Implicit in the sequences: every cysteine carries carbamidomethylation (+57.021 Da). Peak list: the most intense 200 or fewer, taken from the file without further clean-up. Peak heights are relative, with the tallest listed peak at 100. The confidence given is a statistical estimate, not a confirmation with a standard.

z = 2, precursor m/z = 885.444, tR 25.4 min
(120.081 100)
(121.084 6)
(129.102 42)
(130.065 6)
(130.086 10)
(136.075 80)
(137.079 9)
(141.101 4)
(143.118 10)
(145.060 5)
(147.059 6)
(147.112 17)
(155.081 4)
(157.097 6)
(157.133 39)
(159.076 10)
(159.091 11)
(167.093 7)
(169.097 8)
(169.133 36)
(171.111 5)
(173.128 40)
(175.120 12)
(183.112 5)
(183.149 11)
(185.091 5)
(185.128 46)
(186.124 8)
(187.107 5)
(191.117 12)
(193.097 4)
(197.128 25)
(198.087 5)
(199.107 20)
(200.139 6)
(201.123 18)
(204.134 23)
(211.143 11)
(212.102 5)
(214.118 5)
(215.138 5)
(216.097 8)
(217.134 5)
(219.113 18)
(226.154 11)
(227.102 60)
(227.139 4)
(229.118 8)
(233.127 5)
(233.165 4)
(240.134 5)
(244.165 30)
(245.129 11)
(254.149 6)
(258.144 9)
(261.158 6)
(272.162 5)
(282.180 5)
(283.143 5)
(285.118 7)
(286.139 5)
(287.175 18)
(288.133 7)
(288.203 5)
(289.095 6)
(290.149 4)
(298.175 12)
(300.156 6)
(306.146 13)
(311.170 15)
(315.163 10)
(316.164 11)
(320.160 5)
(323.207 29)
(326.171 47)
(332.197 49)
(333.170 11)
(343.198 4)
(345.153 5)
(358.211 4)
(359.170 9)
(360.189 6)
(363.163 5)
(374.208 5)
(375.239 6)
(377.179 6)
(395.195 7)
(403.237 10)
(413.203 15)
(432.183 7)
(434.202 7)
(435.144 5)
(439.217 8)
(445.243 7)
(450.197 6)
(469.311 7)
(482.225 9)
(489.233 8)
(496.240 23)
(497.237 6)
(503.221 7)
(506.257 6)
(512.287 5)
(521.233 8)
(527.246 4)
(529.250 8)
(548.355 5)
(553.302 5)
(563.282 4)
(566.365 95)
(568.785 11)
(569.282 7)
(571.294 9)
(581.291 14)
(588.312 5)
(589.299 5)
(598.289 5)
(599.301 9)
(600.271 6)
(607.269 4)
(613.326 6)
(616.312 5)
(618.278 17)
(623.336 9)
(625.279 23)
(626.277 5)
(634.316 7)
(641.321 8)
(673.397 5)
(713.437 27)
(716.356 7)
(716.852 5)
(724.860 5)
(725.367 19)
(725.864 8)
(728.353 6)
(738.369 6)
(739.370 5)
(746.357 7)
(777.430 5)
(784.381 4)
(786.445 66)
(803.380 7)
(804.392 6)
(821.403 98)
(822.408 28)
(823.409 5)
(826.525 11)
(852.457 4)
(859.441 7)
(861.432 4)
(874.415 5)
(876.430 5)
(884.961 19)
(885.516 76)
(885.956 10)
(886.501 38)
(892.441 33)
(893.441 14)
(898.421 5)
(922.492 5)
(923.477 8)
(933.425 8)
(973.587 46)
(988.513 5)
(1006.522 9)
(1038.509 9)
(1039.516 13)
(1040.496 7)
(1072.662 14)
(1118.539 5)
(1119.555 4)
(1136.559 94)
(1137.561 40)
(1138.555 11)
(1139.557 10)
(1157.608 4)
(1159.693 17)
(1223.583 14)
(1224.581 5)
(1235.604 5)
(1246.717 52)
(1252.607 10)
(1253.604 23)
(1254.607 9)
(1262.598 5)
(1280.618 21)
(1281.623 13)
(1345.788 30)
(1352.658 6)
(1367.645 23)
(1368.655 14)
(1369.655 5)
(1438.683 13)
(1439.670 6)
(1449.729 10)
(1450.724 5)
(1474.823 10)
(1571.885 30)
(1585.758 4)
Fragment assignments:
* 147.112 = y1
* 204.134 = y2
* 496.240 = y4
* 625.279 = y5
* 821.403 = y7
* 892.441 = y8
* 1039.516 = y9
* 1136.559 = y10
* 568.785 = y10^2
* 1223.583 = y11
* 1280.618 = y12
* 1367.645 = y13
* 1438.683 = y14
* 1585.758 = y15
* 185.128 = b2
* 332.197 = b3
* 403.237 = b4
* 634.316 = b7
* 129.102 = y1-H2O
* 130.086 = y1-NH3
* 186.124 = y2-H2O
* 187.107 = y2-NH3
* 315.163 = y3-H2O
* 607.269 = y5-H2O
* 1262.598 = y12-H2O
* 784.381 = y15-H2O^2
* 616.312 = b7-H2O
* 157.133 = a2
* 375.239 = a4
* 876.430 = parent-H2O^2
* 198.087 = ASG-H2O internal
* 216.097 = ASG internal
* 288.133 = FAS-H2O internal
* 306.146 = FAS internal
* 316.164 = PFA internal
* 326.171 = PVE internal
* 363.163 = FASG internal
* 489.233 = PVEY internal
* 512.287 = PFAPV internal
* 618.278 = PVEYE internal
* 120.081 = immonium F
* 136.075 = immonium Y
* 121.084 = immonium F 13C
* 137.079 = immonium Y 13C
* 569.282 = y10^2 13C
* 822.408 = y7 13C
* 823.409 = y7 13C2
* 893.441 = y8 13C
* 1137.561 = y10 13C
* 1224.581 = y11 13C
* 1281.623 = y12 13C
* 1368.655 = y13 13C
* 1369.655 = y13 13C2
What it could be:
- AIFASGSPFAPVEYEGK (prob. 99%)
PTMs: none | Elemental formula: C83H120N18O25 | Theoretical neutral mass: 1768.8672 Da | Backbone bonds with an ion: 13 of 16 | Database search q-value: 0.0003 | Neutral mass: 1768.873 Da | Order taken from the database: A1-I2, P11-V12, Y14-E15
Probable second peptide in the scan: VGYPVNTDALDALYEK/2 at m/z 884.44, with b2 157.097, b3 320.160, y3 439.217, y5 623.336, y6 738.369, y8 922.492, y10 1138.555, y11 1252.607

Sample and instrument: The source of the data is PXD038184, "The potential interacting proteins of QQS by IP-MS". Source species: Arabidopsis thaliana. Digestion: trypsin. Tandem mass spectra were obtained on LTQ by means of HCD fragmentation.